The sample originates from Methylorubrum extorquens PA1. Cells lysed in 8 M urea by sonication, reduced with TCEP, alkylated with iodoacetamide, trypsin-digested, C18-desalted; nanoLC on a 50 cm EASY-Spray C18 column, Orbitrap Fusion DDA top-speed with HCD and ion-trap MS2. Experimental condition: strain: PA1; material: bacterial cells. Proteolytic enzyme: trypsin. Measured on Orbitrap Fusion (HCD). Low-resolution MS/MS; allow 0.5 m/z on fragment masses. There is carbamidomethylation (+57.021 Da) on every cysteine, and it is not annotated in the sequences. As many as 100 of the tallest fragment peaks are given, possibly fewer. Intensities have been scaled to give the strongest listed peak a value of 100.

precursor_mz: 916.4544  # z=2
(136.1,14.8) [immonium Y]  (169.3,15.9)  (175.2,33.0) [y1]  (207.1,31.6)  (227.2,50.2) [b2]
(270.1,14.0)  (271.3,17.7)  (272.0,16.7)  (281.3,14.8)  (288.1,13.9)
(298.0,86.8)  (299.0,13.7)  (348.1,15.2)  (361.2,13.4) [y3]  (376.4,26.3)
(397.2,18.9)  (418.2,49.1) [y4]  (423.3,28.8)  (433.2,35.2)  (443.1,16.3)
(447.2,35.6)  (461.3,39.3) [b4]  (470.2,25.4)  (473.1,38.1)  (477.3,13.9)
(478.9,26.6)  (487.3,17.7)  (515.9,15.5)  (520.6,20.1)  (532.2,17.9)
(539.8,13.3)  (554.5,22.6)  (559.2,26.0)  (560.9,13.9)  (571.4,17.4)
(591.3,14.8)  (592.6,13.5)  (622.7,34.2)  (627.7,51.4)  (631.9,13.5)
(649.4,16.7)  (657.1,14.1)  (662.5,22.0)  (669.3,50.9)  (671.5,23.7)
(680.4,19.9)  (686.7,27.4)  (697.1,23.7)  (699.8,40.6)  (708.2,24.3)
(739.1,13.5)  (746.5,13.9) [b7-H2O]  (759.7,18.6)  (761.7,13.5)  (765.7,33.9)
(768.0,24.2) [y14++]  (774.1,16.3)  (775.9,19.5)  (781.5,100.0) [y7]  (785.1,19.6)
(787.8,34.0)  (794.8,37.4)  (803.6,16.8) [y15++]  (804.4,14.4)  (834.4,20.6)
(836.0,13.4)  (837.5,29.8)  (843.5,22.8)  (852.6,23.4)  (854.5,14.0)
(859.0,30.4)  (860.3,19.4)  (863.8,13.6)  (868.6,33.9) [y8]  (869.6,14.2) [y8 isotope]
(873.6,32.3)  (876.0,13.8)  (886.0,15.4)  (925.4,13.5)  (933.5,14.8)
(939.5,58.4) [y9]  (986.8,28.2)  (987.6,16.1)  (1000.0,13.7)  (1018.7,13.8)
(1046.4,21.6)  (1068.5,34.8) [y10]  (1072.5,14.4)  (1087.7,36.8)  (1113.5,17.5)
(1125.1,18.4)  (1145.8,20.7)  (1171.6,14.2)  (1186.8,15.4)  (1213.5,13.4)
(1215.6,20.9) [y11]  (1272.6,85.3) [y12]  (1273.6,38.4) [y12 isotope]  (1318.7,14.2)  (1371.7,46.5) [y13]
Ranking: {"ILAYVGFEASPHEGADR": 0.99}
Theoretical neutral mass: 1830.8901 Da | Share of listed intensity explained: 27% | Cleavages seen: 12 of 16 | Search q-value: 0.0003 | Species: Methylorubrum extorquens | Order not fixed by the main ion series: P11-E13, A15-D16